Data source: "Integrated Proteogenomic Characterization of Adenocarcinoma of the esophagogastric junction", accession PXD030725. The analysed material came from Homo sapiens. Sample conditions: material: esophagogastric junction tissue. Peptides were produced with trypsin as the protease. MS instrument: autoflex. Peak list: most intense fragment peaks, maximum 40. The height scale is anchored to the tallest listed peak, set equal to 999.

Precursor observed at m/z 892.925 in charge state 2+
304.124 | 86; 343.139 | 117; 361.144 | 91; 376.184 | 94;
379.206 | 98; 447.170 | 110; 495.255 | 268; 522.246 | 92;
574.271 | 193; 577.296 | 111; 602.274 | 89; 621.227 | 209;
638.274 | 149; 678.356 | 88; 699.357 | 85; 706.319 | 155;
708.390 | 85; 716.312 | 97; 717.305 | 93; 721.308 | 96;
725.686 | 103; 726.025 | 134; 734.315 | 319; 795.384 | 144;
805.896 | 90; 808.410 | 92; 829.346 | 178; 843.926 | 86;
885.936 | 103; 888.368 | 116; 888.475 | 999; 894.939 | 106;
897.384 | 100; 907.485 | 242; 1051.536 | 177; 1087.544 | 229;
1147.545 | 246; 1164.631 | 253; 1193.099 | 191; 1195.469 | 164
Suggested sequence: SSWMELYPTISSDIR
Reliability: highly likely, 90%
Modified residues: none
Elemental formula: C79H121N19O26S
Calculated monoisotopic mass: 1783.8451 Da
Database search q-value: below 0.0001
Protein match: Pre-mRNA-processing factor 40 homolog A (PRPF40A, O75400)
Taxon: Homo sapiens
Neutral mass: 1783.835 Da
Residues whose order the peaks leave open: M4-E5, P8-I10, S11-R15
Peak assignments: 343.14 b_3-H2O; 361.14 b_3; 447.17 WME internal; 577.30 y_5; 621.23 b_5; 706.32 a_6; 716.31 b_6-H2O; 734.32 b_6; 805.90 y_13(2+); 888.48 y_8; 897.38 b_7; 1051.54 y_9; 1164.63 y_10